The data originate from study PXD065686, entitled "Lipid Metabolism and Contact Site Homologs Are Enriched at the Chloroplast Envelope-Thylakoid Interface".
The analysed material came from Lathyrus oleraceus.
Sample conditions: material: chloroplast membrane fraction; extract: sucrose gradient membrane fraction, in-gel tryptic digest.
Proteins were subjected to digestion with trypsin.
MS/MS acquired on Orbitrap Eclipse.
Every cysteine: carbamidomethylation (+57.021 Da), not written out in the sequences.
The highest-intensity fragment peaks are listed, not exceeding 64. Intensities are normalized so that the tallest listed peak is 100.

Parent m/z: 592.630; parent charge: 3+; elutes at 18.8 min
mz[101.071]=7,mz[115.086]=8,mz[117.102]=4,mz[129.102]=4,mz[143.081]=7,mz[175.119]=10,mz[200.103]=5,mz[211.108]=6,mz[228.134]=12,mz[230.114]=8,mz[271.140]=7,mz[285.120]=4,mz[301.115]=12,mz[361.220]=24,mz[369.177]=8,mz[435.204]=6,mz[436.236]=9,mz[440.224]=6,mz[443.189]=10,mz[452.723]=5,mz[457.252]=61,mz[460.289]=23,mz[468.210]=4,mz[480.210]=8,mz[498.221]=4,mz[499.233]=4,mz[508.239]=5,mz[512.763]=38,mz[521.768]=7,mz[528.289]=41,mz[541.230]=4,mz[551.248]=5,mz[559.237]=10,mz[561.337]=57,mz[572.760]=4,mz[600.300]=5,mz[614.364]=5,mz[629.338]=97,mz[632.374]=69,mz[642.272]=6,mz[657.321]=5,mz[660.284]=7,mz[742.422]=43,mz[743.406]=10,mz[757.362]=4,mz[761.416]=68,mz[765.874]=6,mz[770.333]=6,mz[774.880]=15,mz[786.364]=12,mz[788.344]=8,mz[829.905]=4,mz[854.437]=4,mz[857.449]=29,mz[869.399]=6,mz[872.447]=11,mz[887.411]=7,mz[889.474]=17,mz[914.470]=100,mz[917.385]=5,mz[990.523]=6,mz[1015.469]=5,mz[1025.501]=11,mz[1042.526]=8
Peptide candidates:
* VQKDEGETQEATVSVR 99%
Modified residues: none | Chemical formula: C72H122N22O30 | Theoretical neutral mass: 1774.8697 Da | Backbone bonds with an ion: 11 of 15 | Source protein: MAR-binding filament-like protein 1-1 (KIW84_074473, A0A9D4ZZZ5) | Protein's organism: Pisum sativum
Assigned peaks:
175.119: y1
361.220: y3
460.289: y4
561.337: y5
632.374: y6
761.416: y7
889.474: y8
990.523: y9
774.880: y14++
228.134: b2
600.300: b5
657.321: b6
786.364: b7
887.411: b8
1015.469: b9
508.239: b9++
572.760: b10++
614.364: y6-H2O
743.406: y7-H2O
872.447: y8-NH3
436.236: y8-H2O++
765.874: y14-H2O++
829.905: y15-H2O++
211.108: b2-NH3
869.399: b8-H2O
435.204: b8-H2O++
499.233: b9-H2O++
230.114: int. TQ
101.071: Q immonium